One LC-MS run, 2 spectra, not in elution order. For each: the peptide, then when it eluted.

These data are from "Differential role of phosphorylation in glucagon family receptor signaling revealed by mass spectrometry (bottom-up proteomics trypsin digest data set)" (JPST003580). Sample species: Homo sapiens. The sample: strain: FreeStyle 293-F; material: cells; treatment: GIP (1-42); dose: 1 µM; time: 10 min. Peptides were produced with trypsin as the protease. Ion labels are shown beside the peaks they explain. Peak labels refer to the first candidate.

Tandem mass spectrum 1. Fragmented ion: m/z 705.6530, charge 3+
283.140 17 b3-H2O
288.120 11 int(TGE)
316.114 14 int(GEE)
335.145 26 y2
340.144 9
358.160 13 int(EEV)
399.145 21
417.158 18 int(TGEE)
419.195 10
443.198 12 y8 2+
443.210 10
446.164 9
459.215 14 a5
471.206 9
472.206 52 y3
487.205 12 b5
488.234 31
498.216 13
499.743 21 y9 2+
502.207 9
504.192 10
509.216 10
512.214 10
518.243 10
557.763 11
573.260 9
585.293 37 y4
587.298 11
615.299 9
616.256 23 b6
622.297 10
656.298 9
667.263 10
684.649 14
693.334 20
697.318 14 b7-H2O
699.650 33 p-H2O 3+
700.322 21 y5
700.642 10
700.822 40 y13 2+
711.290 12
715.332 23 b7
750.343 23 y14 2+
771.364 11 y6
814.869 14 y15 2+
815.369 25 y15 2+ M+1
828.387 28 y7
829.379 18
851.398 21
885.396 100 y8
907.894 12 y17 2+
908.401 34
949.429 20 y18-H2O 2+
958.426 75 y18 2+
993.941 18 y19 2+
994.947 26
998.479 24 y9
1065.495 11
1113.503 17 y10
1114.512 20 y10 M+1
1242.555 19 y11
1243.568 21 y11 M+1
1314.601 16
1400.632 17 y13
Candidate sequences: {"[+57.0215]-AATGEEVSAEDLGGADLHC[+57.0215]R": 0.85}
RT: 35.4 min

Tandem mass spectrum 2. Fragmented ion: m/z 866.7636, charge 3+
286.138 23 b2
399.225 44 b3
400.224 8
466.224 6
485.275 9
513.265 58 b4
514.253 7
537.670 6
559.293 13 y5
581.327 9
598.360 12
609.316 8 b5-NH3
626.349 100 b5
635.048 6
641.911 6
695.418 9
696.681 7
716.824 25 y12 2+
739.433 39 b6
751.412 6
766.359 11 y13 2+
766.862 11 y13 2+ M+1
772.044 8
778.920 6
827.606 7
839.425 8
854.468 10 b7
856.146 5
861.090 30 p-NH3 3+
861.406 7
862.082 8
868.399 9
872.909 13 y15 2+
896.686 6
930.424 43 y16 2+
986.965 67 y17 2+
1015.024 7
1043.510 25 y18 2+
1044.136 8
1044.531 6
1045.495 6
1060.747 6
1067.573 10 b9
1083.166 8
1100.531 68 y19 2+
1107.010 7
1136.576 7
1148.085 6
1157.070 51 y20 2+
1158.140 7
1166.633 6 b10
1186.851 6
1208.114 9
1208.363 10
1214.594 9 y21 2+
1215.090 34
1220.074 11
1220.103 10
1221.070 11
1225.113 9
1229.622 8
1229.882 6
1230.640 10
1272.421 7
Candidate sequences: {"[+57.0215]-LDINLLDNVVNC[+57.0215]LYHGEGAQQR": 0.85}
RT: 70.0 min